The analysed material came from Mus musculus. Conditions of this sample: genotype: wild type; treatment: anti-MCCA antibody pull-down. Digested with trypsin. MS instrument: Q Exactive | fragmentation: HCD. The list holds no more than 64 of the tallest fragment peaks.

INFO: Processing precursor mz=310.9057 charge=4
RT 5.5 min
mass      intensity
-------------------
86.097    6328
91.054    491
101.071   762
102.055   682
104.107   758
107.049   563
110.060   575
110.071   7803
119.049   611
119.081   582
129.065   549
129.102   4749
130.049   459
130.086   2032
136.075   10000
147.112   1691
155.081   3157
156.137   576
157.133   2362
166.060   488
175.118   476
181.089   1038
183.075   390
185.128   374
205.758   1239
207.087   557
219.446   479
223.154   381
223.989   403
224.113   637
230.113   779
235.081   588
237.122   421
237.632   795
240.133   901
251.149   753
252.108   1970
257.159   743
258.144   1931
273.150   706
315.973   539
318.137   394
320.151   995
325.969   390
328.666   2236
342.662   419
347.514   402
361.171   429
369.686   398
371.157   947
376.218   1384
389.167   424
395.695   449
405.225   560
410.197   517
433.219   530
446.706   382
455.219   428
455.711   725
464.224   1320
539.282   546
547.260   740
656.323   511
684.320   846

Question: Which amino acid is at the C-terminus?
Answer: K, that is, lysine.

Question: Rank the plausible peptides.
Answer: EALHNHYTQK (99%)

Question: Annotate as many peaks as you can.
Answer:
- imm. L/I, 86.097
- imm. Q, 101.071
- a1, 102.055
- imm. H, 110.071
- y1-H2O, 129.102
- y1-NH3, 130.086
- imm. Y, 136.075
- y1, 147.112
- internal-AL-CO, 157.133
- b2-H2O, 183.075
- internal-AL, 185.128
- internal-LH-CO, 223.154
- internal-HN-CO, 224.113
- internal-TQ, 230.113
- internal-LH, 251.149
- internal-HN, 252.108
- y2-H2O, 257.159
- y2-NH3, 258.144
- b6-H2O 2+, 342.662
- y8 3+, 347.514
- y3, 376.218
- internal-HNH, 389.167
- y6 2+, 395.695
- b4-H2O, 433.219
- y7-H2O 2+, 455.219
- y7-NH3 2+, 455.711
- y7 2+, 464.224
- y4, 539.282
- b5-H2O, 547.260
- b6-H2O, 684.320